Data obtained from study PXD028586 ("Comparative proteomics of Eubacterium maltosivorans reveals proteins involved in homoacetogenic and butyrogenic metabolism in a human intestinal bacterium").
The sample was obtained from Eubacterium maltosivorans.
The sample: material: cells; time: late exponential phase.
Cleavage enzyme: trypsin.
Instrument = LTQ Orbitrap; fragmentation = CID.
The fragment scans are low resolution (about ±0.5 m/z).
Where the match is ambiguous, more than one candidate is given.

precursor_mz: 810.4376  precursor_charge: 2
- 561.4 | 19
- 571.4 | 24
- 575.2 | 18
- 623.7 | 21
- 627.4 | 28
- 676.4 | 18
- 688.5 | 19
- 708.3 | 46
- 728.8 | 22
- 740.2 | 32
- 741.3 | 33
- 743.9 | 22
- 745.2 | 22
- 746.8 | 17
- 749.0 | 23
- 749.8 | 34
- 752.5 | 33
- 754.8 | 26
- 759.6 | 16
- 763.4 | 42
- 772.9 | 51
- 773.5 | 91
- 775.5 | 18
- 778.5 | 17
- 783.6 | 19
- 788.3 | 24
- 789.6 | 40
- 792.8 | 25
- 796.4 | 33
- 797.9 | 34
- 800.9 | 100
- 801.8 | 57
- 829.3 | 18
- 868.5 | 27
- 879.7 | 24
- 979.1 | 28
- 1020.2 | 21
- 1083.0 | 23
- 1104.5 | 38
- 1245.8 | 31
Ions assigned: y7 (752.5), y10 2+ (561.4), y14 2+ (746.8), b6 (627.4), b8 (868.5), b11 (1245.8)
Hits: {"KAIADQLKDVYGLEG": 0.99}
Elemental formula: C72H118N18O24
Monoisotopic mass: 1618.8566 Da
Cleavages seen: 5 of 14
Protein match: 4Fe-4S dicluster domain-containing protein (CPZ25_002025, A0A4P9C427)
Protein positions: 142-156
Organism: Eubacterium maltosivorans
Order not fixed by the main ion series: A2-D5, L7-K8, D9-Y11, G12-G15